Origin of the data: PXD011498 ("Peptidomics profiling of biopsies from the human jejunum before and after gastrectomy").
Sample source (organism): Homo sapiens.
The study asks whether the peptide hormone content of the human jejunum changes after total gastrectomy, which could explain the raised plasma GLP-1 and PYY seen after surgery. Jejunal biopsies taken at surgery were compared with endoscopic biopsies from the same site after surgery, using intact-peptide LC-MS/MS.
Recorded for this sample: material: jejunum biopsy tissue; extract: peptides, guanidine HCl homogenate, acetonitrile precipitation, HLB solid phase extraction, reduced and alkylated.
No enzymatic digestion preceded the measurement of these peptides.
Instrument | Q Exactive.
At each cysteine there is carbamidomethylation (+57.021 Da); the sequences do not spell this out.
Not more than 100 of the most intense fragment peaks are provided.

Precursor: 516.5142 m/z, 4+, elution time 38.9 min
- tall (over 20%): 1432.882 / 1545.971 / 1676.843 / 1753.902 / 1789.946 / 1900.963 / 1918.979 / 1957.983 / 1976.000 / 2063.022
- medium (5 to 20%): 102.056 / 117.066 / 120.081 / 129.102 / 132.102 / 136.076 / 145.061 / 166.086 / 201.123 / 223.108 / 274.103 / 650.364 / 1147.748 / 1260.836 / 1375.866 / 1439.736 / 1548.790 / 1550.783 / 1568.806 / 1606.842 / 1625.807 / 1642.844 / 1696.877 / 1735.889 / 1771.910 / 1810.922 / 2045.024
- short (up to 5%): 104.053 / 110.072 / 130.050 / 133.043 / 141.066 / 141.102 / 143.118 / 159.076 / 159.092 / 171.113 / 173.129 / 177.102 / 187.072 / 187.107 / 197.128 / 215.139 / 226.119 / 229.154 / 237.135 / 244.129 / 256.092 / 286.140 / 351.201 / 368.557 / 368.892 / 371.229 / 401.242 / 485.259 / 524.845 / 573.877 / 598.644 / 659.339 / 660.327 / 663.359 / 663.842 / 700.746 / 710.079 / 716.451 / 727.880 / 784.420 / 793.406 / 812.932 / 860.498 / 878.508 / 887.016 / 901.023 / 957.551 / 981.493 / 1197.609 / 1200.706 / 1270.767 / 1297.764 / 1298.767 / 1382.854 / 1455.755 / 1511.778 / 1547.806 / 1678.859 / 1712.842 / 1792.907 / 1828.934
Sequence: SGELEHVTRRTLSMDKGF, 0.90
PTMs: none
Formula: C87H143N27O29S
Monoisotopic mass: 2062.0266 Da
Intensity explained: 57%
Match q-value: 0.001
Organism: Homo sapiens
Observed mass: 2062.028 Da
Order taken from the database: H6-D15
Peak identities:
166.09 → y1 +F
223.11 → y2 +G
351.20 → y3 +K
1547.81 → y13
1676.84 → y14 +E
1789.95 → y15 +L
1918.98 → y16 +E
1976.00 → y17 +G
659.34 → y17(3+)
145.06 → b2 +SG
274.10 → b3 +E
1712.84 → b15
1771.91 → y15-H2O
1900.96 → y16-H2O
1957.98 → y17-H2O
256.09 → b3-H2O
117.07 → a2
2063.02 → precursor
159.08 → internal GE-CO
173.13 → internal VT-CO
187.07 → internal GE
197.13 → internal TL-H2O
201.12 → internal VT
215.14 → internal TL
237.14 → internal HV
244.13 → internal DK
102.06 → E immonium
104.05 → M immonium
110.07 → H immonium
120.08 → F immonium